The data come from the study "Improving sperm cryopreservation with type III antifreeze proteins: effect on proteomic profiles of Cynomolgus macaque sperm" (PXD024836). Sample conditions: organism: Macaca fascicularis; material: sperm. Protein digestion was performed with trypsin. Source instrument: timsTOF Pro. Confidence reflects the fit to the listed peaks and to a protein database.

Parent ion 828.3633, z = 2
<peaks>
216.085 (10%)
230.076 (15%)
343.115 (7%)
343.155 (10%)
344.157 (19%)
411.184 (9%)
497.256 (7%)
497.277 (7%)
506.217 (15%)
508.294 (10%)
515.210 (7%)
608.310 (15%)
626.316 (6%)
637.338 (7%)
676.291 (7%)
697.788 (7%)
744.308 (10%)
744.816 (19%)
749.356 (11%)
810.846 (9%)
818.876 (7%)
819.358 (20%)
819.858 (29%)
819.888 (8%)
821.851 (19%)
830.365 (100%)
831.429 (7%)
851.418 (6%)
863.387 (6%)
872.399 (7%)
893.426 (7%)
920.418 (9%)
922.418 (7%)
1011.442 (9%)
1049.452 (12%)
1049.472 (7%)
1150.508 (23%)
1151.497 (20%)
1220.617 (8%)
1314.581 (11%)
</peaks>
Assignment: DNLYTEGNNTMDLR
Reliability: high
Alternatives: nothing close
Formula: C67H106N20O27S | Monoisotopic mass: 1654.7257 Da | Precursor error: -8.2 ppm | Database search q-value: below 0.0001 | Observed mass: 1654.712 Da | Stretches of unproven order: D1-N2, N9-R14
Peak identities:
230.076,b2
343.155,b3
506.217,b4
749.356,y6
819.358,precursor-H2O^2+
819.858,precursor-NH3^2+
863.387,y7
920.418,y8
1049.472,y9
1150.508,y10